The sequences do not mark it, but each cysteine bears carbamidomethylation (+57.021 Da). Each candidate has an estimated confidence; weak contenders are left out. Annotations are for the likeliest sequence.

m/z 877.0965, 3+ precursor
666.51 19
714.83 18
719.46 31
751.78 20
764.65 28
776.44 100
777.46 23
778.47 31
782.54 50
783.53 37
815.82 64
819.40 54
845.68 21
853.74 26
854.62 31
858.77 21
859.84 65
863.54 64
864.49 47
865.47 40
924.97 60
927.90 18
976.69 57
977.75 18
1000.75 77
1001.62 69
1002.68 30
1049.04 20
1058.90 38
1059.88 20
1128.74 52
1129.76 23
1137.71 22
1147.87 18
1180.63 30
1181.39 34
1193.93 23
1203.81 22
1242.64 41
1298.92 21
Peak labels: 719.46 y7, 776.44 y8, 863.54 y9, 976.69 y10, 1203.81 y13, 751.78 y16^2, 815.82 y18^2, 782.54 b8, 853.74 b9, 1000.75 b10, 1128.74 b12, 1298.92 b14, 927.90 b20^2, 1049.04 b23^2, 845.68 y9-18, 764.65 b8-18, 666.51 y14^2 or b7-17, 777.46 y8+i, 977.75 y10+i, 1129.76 b12+i
Peptide matches:
#1 GVNPDEAVAFGAAVQGGILSGEGGDDVK, very likely
Modified residues: none; Formula: C112H177N31O42; Intensity explained: 51%; Cleavages seen: 11 of 27; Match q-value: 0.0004; Precursor neutral mass: 2628.268 Da

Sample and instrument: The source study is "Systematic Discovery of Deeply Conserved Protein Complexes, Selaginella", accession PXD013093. Sample source (organism): Selaginella moellendorffii. Conditions of this sample: run type: fraction series; material: green tissue; extract: native protein extract, size exclusion chromatography; fraction: SEC fraction 33. Protease for the digest: trypsin. Instrument | Orbitrap Fusion Lumos. Low-resolution MS/MS; allow 0.5 m/z on fragment masses.